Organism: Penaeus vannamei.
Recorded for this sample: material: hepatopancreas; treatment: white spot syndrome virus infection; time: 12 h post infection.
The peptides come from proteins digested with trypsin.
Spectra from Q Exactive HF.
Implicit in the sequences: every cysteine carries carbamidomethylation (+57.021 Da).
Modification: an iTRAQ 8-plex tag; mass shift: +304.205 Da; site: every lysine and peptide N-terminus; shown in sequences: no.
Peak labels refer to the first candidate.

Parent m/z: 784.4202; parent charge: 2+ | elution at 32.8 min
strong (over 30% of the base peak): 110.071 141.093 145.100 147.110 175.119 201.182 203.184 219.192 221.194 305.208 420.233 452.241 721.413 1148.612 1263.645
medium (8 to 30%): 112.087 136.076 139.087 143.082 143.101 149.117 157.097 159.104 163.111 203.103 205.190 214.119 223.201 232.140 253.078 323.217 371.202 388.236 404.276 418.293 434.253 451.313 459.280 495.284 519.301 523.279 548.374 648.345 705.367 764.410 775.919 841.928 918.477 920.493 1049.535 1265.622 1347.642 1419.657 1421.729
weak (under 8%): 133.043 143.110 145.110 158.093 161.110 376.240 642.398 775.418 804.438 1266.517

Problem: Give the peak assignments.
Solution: 175.119: y1 | 388.236: y4 | 764.410: y7 | 920.493: y9 | 1049.535: y10 | 1148.612: y11 | 420.233: b1 | 519.301: b2 | 648.345: b3 | 705.367: b4 | 804.438: b5 | 918.477: b6 | 158.093: y1-NH3 | 371.202: y4-NH3 | 452.241: y9-NH3(2+) | 775.418: precursor-H2O(2+) | 775.919: precursor-NH3(2+) | 214.119: VGG internal | 112.087: immonium R-NH3 | 136.076: immonium Y

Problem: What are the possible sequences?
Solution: DVEGVNYVGGVR
Assignment confidence: 99%
Other possibilities: n/a

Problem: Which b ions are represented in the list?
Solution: b1, b2, b3, b4, b5 and b6.

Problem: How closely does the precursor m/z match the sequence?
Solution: With a calculated m/z of 784.4227, the error comes to -3.2 ppm.

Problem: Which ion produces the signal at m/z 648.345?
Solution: Peak at m/z 648.345, assigned b3: the first 3 residues (DVE), charge 1+.